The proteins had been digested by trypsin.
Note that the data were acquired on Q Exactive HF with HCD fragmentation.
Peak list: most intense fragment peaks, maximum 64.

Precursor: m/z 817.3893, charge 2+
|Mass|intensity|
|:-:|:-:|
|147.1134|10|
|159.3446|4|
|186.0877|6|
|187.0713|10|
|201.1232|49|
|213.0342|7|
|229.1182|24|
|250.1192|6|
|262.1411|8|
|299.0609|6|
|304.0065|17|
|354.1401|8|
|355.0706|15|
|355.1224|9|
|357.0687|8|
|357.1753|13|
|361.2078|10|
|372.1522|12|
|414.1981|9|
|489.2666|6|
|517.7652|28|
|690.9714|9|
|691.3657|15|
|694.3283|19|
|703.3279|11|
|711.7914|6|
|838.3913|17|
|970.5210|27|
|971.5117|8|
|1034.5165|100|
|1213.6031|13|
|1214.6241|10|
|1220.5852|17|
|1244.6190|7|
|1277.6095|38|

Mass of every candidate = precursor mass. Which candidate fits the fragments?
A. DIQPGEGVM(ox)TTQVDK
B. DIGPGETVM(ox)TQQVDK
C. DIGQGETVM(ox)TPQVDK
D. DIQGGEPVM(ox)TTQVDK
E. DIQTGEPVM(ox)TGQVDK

(D)

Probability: 0.99
Peak labels: 147.1134 [y1], 262.1411 [y2], 361.2078 [y3], 489.2666 [y4], 691.3657 [y6], 838.3913 [y7], 1034.5165 [y9], 517.7652 [y9++], 1220.5852 [y11], 1277.6095 [y12], 703.3279 [y13++], 229.1182 [b2], 357.1753 [b3], 414.1981 [b4], 970.5210 [y9-CH4SO], 1213.6031 [y12-CH4SO], 694.3283 [y13-H2O++], 201.1232 [a2], 186.0877 [QG internal], 187.0713 [GE internal], 372.1522 [QGGE internal]